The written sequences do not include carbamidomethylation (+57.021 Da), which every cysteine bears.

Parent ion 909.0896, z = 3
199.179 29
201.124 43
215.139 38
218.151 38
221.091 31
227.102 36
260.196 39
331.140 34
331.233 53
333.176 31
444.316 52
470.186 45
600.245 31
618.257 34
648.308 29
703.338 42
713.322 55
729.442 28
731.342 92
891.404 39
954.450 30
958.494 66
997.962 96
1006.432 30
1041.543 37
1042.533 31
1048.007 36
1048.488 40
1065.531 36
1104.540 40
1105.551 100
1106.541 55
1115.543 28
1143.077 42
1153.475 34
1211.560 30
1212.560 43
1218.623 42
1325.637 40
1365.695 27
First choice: LATDCGIPEENCFIM(ox)DNGEVLALK
Confidence: 0.90
Not ruled out: none in contention
Molecular formula: C115H185N29O41S3 | Calculated mass: 2724.2445 Da | Precursor error: +0.9 ppm | Explained intensity: 47% | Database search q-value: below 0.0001 | From protein: Ribonuclease J (rnj, A0ABM5LVU7) | Protein positions: 402-425 | Protein's organism: Bacillus atrophaeus
Fragment matches: {"260.196": "y2", "331.233": "y3", "444.316": "y4", "729.442": "y7", "1105.551": "y10", "1218.623": "y11", "1365.695": "y12", "997.962": "y17++", "618.257": "b6", "731.342": "b7", "1211.560": "y21-H2O++", "600.245": "b6-H2O", "713.322": "b7-H2O", "703.338": "a7", "331.140": "int CGI", "470.186": "int PEEN"}

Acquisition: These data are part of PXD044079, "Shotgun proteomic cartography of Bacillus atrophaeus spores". Derived from Bacillus atrophaeus ATCC 9372. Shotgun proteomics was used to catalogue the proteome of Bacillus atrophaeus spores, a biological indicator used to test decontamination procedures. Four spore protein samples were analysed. The sample: strain: ATCC 9372; material: spores; extract: SDS-PAGE single band, trypsin digest. Digestion was done with trypsin. Mass spectrometer used: Q Exactive HF.